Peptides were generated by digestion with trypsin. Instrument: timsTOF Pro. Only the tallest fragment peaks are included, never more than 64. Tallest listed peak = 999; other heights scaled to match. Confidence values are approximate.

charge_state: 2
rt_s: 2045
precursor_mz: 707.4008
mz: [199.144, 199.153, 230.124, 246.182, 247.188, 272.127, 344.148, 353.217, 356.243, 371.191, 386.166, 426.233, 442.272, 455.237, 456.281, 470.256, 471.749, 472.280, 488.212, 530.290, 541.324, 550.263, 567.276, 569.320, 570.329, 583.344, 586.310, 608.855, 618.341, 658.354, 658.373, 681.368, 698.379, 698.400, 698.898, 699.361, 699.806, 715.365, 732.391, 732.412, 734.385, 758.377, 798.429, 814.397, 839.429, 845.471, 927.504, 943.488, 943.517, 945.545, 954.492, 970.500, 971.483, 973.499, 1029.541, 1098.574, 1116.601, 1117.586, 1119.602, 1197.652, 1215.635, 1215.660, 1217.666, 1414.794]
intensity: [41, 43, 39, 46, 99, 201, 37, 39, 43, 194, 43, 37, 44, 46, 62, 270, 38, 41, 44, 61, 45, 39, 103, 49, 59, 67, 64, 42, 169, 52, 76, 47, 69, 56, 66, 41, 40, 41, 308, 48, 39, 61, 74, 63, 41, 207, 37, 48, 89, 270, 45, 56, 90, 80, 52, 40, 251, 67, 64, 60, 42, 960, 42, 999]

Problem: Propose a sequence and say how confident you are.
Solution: VVVGDVLNKEDVK, 0.99

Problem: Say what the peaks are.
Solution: {"b2": 199.144, "y2": 246.182, "int VGD": 272.127, "int EDV": 344.148, "int VVGD": 371.191, "b5": 470.256, "y9++": 530.290, "b6": 569.320, "y5": 618.341, "p-H2O++": 698.400, "p-NH3++": 698.898, "y6-NH3": 715.365, "y6": 732.391, "y7": 845.471, "y8-NH3": 927.504, "y10-H2O": 1098.574, "y10": 1116.601, "y11-H2O": 1197.652, "y11": 1215.660}

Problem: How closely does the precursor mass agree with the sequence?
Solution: That is an error of -0.3 ppm, since the calculated m/z is 707.4010.

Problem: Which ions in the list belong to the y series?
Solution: y2, y5, y6, y7, y9, y10 and y11.

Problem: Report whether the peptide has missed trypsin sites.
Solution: 1, after K9.

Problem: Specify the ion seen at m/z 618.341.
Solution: At m/z 618.341 the ion is y5, which denotes the last 5 residues (KEDVK), charge 1+.